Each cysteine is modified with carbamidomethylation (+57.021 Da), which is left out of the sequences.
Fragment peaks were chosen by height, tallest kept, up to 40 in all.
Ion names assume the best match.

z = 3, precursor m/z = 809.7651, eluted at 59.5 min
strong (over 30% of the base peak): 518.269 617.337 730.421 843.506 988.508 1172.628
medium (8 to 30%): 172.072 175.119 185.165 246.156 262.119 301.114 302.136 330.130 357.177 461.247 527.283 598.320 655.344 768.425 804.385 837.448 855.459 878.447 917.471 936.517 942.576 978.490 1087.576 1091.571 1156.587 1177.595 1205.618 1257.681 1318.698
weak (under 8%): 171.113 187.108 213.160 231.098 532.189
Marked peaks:
175.119: y_1
461.247: y_4
518.269: y_5
617.337: y_6
730.421: y_7
843.506: y_8
942.576: y_9
1172.628: y_11
171.113: b_2
527.283: b_5
598.320: b_6
655.344: b_7
768.425: b_8
855.459: b_9
1156.587: b_12
837.448: b_9-H2O
936.517: b_10-H2O
185.165: internal-VI-CO
187.108: internal-SV
213.160: internal-VI
302.136: internal-VSD
330.130: internal-DVN[Deamidated]
357.177: internal-LQD
Best candidate: VALQDAGLSVSDVN[Deamidated]DVILVGGQTR 95%
Modified residues: deamidation on N14
Theoretical neutral mass: 2426.2653 Da
Matched intensity: 68%
Cleavages seen: 15 of 23
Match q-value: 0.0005
Protein match: Chaperone protein DnaK (dnaK, Q7N8Y4)
Residues the ladder does not order: V1-A2, L3-D5, V10-D12, N14-D15, G21-T23

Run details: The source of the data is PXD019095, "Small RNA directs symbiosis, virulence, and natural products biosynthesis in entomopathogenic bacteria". Organism of origin: Photorhabdus laumondii. Enzymatic digestion was performed using trypsin. The mass spectrometer used for acquisition was Q Exactive.